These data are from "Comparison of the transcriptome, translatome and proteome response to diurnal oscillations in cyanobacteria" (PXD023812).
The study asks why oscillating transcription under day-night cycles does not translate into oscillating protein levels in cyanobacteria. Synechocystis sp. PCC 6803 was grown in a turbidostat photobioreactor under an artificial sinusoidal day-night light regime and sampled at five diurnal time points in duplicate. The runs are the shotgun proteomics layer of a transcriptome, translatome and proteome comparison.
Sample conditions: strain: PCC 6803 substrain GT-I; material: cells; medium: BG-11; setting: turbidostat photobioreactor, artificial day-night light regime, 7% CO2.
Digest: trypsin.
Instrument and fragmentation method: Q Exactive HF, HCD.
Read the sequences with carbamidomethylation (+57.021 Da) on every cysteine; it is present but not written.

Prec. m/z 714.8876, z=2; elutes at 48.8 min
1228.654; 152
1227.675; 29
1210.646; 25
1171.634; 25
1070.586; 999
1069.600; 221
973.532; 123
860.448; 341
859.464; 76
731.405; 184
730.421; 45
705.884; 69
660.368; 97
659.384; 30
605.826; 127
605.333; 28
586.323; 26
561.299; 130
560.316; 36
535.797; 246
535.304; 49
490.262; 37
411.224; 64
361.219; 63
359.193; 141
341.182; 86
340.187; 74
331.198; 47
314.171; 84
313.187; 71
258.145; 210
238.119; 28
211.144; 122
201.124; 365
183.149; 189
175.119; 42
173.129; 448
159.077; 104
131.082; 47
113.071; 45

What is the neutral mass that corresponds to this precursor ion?
With 1.00728 as the proton mass, (m/z − 1.00728) × 2 = 1427.761 Da.

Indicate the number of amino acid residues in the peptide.
Residue count: 14.

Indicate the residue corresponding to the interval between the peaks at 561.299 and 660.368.
Observed 99.069, residue mass 99.068, matched to valine (V).

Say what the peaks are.
175.119: y1+ +R
361.219: y3+ +SV
490.262: y4+ +Q[+0.9840]
561.299: y5+ +A
660.368: y6+ +V
731.405: y7+ +A
860.448: y8+ +E
973.532: y9+ +I
1070.586: y10+ +P
535.797: y10++
1171.634: y11+ +T
586.323: y11++
1228.654: y12+ +G
201.124: b2+ +SL
258.145: b3+ +G
359.193: b4+ +T
1210.646: y12-H2O+
605.826: y12-H2O++
341.182: b4-H2O+
173.129: a2+
331.198: a4+
705.884: p-H2O++
131.082: internal-GT-CO
159.077: internal-GT
183.149: internal-PI-CO
211.144: internal-PI
314.171: internal-IEA
340.187: internal-PIE
411.224: internal-PIEA

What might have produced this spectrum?
SLGTPIEAVAQ[+0.9840]SVR
P(correct): 0.99
Could also be: nothing close

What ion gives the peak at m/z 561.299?
Peak m/z 561.299 -> y5+: the last 5 residues (AQSVR), charge 1+.